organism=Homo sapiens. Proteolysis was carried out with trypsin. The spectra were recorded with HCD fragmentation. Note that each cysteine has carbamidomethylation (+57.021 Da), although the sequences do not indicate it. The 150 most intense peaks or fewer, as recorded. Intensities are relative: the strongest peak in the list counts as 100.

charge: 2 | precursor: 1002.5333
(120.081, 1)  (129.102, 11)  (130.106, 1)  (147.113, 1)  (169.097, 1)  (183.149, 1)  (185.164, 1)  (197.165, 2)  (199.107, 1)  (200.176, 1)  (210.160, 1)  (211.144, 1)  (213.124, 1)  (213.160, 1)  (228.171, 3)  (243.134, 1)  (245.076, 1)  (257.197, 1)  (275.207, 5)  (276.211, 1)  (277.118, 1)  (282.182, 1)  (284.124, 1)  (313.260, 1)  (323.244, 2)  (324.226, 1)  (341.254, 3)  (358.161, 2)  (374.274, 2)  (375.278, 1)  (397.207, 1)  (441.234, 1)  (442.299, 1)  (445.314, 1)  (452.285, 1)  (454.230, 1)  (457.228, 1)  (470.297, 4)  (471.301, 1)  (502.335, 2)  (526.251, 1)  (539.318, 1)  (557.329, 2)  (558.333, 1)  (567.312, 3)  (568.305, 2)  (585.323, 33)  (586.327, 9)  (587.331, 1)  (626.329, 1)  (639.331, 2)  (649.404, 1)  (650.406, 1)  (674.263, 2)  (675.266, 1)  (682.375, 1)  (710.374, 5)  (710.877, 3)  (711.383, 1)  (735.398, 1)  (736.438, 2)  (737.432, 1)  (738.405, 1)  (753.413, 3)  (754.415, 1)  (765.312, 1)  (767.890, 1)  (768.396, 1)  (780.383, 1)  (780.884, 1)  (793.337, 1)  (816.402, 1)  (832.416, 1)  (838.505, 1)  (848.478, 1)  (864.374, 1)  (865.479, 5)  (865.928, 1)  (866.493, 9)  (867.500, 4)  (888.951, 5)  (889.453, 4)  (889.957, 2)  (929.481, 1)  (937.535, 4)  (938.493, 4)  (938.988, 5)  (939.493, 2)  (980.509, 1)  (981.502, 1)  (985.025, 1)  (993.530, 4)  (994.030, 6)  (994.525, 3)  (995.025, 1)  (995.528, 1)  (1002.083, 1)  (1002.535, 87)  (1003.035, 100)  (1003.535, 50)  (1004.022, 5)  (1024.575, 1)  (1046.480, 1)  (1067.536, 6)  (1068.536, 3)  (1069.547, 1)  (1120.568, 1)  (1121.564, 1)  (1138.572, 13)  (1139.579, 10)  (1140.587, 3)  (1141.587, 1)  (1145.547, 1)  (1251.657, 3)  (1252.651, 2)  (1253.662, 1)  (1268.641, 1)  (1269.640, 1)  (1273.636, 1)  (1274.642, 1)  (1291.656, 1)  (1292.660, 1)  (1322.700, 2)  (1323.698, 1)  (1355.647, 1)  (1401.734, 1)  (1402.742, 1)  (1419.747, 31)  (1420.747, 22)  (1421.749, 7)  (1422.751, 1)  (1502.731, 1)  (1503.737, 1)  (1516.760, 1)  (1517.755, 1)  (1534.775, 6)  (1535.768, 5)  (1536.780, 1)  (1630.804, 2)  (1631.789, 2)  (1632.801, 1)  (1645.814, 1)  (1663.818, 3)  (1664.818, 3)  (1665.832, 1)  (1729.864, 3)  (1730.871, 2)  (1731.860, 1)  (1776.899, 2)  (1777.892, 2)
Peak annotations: 1003.035 -> p++ isotope, 1002.535 -> p++, 1003.535 -> p++ 2nd isotope, 585.323 -> b5, 1419.747 -> y14, 1420.747 -> y14 isotope, 1138.572 -> y11, 129.102 -> y1-H2O, 1139.579 -> y11 isotope, 866.493 -> b8, 586.327 -> b5 isotope, 1421.749 -> y14 2nd isotope, 994.030 -> p-NH3++, 1534.775 -> y15, 1067.536 -> y10, 275.207 -> y2, 1535.768 -> y15 isotope, 710.374 -> y14++, 888.951 -> y17++, 865.479 -> y8, 938.988 -> y18++ isotope, 938.493 -> y18++, 889.453 -> y17++ isotope, 470.297 -> b4, 993.530 -> p-H2O++, 937.535 -> b9, 867.500 -> b8 isotope, 567.312 -> b5-H2O, 228.171 -> b2, 1663.818 -> y16, 753.413 -> b7, 341.254 -> b3, 994.525 -> p-NH3++ isotope, 1251.657 -> y12, 1729.864 -> b17, 710.877 -> y14++ isotope, 1068.536 -> y10 isotope, 1664.818 -> y16 isotope, 1140.587 -> y11 2nd isotope, 502.335 -> y5, 1730.871 -> b17 isotope, 358.161 -> internal LED, 557.329 -> a5, 736.438 -> y7, 889.957 -> y17++ 2nd isotope, 374.274 -> y3, 939.493 -> y18++ 2nd isotope, 1252.651 -> y12 isotope, 1776.899 -> y17, 323.244 -> b3-H2O, 1777.892 -> y17 isotope, 1630.804 -> b16, 1322.700 -> y13, 980.509 -> y9, 1536.780 -> y15 2nd isotope, 1402.742 -> y14-H2O isotope, 243.134 -> internal LE, 587.331 -> b5 2nd isotope, 649.404 -> y6, 452.285 -> b4-H2O, 780.383 -> b15++, 213.160 -> internal VL, 147.113 -> y1, 471.301 -> b4 isotope, 1401.734 -> y14-H2O, 442.299 -> a4, 995.025 -> p-NH3++ 2nd isotope, 1268.641 -> b12, 780.884 -> b15++ isotope, 210.160 -> b2-H2O, 1731.860 -> b17 2nd isotope, 284.124 -> internal DPA, 282.182 -> internal PAI, 1323.698 -> y13 isotope, 1502.731 -> b14, 767.890 -> y15++, 711.383 -> y14++ 2nd isotope, 768.396 -> y15++ isotope, 1665.832 -> y16 2nd isotope, 1120.568 -> y11-H2O, 445.314 -> y4, 457.228 -> internal VLED, 754.415 -> b7 isotope, 1422.751 -> y14 3rd isotope, 169.097 -> internal PA, 838.505 -> a8, 1253.662 -> y12 2nd isotope, 929.481 -> b18++, 313.260 -> a3, 276.211 -> y2 isotope, 1503.737 -> b14 isotope, 735.398 -> b7-H2O, 1069.547 -> y10 2nd isotope, 200.176 -> a2, 995.528 -> p-NH3++ 3rd isotope, 682.375 -> b6, 1645.814 -> y16-H2O, 650.406 -> y6 isotope, 257.197 -> y2-H2O, 211.144 -> b2-NH3, 1141.587 -> y11 3rd isotope, 120.081 -> imm(F), 558.333 -> a5 isotope, 397.207 -> internal DPAI, 1516.760 -> y15-H2O, 130.106 -> y1-H2O isotope, 1024.575 -> b10, 1121.564 -> y11-H2O isotope, 324.226 -> b3-NH3, 832.416 -> y16++, 185.164 -> internal VL-CO, 375.278 -> y3 isotope, 626.329 -> y12++, 1269.640 -> b12 isotope, 1517.755 -> y15-H2O isotope, 245.076 -> internal ED
Peptide: KVLEDPAIASDESFGAVKK
Confidence in the match: 0.99
Other candidates: -
Theoretical neutral mass: 2003.0575 Da; Matched intensity: 94%; Protein match: NAD kinase (NADK, O95544); Protein positions: 141-159; Organism: Homo sapiens; Order taken from the database: none